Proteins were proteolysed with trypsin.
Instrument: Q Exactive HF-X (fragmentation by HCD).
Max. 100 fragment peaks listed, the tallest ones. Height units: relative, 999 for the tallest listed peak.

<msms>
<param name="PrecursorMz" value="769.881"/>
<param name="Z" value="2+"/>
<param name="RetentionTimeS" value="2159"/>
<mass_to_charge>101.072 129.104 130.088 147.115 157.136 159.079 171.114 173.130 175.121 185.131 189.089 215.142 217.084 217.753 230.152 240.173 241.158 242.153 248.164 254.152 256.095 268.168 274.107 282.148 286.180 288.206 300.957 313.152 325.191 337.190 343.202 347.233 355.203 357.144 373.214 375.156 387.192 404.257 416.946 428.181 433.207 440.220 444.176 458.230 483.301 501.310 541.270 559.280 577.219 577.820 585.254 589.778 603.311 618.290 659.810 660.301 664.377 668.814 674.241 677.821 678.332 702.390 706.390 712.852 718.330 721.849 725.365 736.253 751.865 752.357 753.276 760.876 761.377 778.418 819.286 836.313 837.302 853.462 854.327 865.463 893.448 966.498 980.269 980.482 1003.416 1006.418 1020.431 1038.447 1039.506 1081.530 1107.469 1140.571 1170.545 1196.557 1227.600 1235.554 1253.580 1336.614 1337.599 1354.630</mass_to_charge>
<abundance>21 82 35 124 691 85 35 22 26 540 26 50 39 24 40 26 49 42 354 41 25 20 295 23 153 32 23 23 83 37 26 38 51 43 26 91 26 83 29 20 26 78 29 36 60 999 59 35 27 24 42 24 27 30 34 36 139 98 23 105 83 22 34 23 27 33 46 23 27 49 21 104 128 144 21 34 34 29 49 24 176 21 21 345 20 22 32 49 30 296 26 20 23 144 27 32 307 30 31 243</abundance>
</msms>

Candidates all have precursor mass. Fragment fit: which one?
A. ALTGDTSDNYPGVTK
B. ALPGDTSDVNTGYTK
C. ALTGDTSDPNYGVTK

Answer: A
The matched b and y ions number 21 for A, 5 for B and 18 for C.

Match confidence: confident
Marked peaks: y1-18 (129.104), y1-17 (130.088), y1 (147.115), a2 (157.136), int. TG (159.079), b2 (185.131), int. TS (189.089), int. LT (215.142), int. DT (217.084), y2-18 (230.152), y2 (248.164), int. PGV (254.152), int. TGD-18 (256.095), b3-18 (268.168), int. TGD (274.107), b3 (286.180), b4-18 (325.191), b4 (343.202), y3 (347.233), int. PGVT (355.203), int. TGDT (375.156), int. LTGD (387.192), y4 (404.257), b5-18 (440.220), b5 (458.230), y5-18 (483.301), y5 (501.310), y10^2 (541.270), b6 (559.280), y11-18^2 (589.778), y12-18^2 (618.290), y6 (664.377), y13-18^2 (668.814), y13^2 (677.821), parent-18^2 (760.876), parent-18^2+i (761.377), y7 (778.418), y8 (893.448), y9 (980.482), b10-18 (1020.431), b10 (1038.447), y10 (1081.530), y11 (1196.557), y12 (1253.580), y13-18 (1336.614), y13-17 (1337.599), y13 (1354.630)
Probably mixed in: VAAEGM(ox)TYVAVDGNK/2 at m/z 770.88, with b2 (171.114), b3 (242.153), y4 (433.207), y7 (702.390), y9 (966.498)